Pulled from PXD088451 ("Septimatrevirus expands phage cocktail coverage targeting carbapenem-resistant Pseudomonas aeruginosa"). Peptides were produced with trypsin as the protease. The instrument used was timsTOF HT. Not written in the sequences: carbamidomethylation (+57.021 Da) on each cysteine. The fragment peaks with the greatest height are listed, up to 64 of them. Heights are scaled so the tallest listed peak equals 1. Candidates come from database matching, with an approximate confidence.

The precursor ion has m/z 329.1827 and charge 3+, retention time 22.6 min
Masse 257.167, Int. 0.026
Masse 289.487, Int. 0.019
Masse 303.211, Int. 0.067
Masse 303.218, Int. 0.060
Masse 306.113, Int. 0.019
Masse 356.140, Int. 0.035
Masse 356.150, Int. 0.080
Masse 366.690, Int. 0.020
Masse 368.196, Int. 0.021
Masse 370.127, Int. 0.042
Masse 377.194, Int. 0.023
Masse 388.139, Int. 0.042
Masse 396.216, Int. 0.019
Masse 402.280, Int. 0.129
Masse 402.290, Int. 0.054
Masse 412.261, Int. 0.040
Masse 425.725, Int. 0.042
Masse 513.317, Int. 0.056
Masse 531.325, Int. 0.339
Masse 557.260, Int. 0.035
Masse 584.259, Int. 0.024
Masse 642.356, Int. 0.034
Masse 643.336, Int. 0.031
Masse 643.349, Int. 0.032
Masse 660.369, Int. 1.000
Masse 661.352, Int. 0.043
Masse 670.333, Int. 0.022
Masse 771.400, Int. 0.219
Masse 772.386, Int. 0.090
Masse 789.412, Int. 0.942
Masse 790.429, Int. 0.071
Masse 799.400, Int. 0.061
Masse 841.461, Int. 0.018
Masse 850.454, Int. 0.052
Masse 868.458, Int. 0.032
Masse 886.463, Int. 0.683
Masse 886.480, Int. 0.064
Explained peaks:
303.211 y2 +KR
402.280 y3 +V
531.325 y4 +E
660.369 y5 +E
789.412 y6 +E
886.463 y7 +P
584.259 b5
513.317 y4-H2O
642.356 y5-H2O
643.336 y5-NH3
771.400 y6-H2O
772.386 y6-NH3
868.458 y7-H2O
What it could be:
1) VPEEEVKR (0.99)
Modifications: none
Chemical formula: C42H72N12O15
Precursor error: +2.3 ppm
Bonds covered: 6 of 7
Neutral mass: 984.526 Da
Order not fixed by the main ion series: K7-R8